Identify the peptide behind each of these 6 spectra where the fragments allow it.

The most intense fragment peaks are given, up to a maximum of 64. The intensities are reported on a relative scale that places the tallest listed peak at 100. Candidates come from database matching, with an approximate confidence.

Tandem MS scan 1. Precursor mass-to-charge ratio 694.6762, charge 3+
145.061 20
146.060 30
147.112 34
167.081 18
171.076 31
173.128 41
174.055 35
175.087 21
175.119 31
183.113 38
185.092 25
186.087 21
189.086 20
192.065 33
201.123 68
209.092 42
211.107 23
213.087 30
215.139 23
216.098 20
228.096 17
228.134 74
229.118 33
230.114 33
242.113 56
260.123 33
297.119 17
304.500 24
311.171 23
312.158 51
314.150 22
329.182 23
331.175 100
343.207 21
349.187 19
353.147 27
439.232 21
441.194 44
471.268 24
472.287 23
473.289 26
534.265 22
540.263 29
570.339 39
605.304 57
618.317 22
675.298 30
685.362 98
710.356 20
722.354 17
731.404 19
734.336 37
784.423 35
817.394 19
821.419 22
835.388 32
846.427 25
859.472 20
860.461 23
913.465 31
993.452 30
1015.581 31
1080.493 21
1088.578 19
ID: TPPLGPM(+15.99)PNSDIDLSNLER
Confidence: 40%
Other contenders: anything else (confidence 60%)
Matched peaks:
175.119 → y1
846.427 → y7
618.317 → y5
710.356 → b7
731.404 → y6

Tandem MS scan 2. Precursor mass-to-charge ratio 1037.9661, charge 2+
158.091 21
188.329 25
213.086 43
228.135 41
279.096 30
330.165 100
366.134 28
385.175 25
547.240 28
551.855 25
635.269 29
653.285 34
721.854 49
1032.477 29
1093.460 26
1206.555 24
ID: HGEEVTPEDVLSAAM(+15.99)YPDV
Confidence: 60%
Other contenders: anything else (confidence 40%)
Matched peaks:
330.165 → y3
213.086 → internal PD
653.285 → b6
635.269 → b6-18
547.240 → b10(2+)
1206.555 → b11

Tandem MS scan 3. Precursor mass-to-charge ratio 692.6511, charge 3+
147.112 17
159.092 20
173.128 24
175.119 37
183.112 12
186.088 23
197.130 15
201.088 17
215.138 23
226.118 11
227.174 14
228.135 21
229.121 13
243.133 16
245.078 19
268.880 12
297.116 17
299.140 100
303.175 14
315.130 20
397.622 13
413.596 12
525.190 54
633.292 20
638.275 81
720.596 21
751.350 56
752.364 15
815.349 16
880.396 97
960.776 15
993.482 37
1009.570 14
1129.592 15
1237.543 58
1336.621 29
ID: YYGGAEVVDEIELLC[+119.0041]QR
Confidence: 40%
Other contenders: anything else (confidence 60%)
Matched peaks:
299.140 → a2
880.396 → y6
638.275 → y4
1237.543 → y9
751.350 → y5
525.190 → y3
175.119 → y1
993.482 → y7
1336.621 → y10
215.138 → internal EI-28
186.088 → internal GGA
315.130 → internal GGAE
245.078 → internal DE
201.088 → internal AE
243.133 → internal EI
227.174 → internal LL
303.175 → y2

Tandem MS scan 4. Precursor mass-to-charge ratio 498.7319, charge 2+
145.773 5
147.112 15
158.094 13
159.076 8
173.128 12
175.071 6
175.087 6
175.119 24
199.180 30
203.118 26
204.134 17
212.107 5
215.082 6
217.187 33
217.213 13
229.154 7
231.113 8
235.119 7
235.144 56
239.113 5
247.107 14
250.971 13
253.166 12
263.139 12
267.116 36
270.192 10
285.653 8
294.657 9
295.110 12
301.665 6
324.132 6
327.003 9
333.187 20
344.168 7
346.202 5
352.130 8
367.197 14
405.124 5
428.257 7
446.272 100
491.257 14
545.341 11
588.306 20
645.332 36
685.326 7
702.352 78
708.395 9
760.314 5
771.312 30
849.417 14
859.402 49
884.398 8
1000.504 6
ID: M(+15.99)FGGPGTASR
Confidence: 99%
Other contenders: none found
Matched peaks:
702.352 → y8
267.116 → a2
645.332 → y7
175.119 → y1
588.306 → y6
333.187 → y3
849.417 → y9
491.257 → y5
158.094 → y1-17
295.110 → b2
294.657 → y6(2+)
285.653 → y6-18(2+)
231.113 → b2-64
352.130 → b3
685.326 → y8-17
324.132 → a3

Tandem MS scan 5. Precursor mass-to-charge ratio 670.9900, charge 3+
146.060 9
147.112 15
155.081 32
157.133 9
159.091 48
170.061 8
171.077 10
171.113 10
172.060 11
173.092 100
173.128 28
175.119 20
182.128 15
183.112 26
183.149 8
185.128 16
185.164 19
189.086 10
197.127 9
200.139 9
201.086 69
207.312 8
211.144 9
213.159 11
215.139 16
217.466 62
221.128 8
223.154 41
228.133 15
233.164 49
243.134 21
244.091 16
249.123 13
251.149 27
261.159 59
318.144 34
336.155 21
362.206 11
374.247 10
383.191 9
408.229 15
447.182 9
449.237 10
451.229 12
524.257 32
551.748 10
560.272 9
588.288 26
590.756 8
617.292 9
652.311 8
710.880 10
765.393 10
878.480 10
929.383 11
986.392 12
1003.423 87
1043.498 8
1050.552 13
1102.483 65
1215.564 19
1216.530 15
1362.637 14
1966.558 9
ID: AESTFLFLVGQDDHNW(+3.99)K
Confidence: 85%
Other contenders: anything else (confidence 15%)
Matched peaks:
173.092 → a2
1003.423 → y8
201.086 → b2
1102.483 → y9
159.091 → imm(W)
318.144 → internal STF-18
588.288 → y4
336.155 → internal STF
1215.564 → y10
408.229 → internal FLF
147.112 → y1
1362.637 → y11
986.392 → y8-17
451.229 → y3
362.206 → internal TFL
551.748 → y9(2+)
449.237 → internal STFL

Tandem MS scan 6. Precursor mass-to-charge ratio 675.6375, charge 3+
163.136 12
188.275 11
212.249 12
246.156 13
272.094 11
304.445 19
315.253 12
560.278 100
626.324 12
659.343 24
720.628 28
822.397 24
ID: unidentified

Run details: The sample was sourced from Homo sapiens. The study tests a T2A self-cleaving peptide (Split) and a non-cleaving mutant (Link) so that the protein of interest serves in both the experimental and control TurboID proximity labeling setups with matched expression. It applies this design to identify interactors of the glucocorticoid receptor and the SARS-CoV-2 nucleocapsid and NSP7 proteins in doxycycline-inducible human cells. Proteins were digested with trypsin. Mass spectrometer used: Q Exactive HF. Processing: isotope clusters collapsed and converted to charge 1; other peaks left as measured.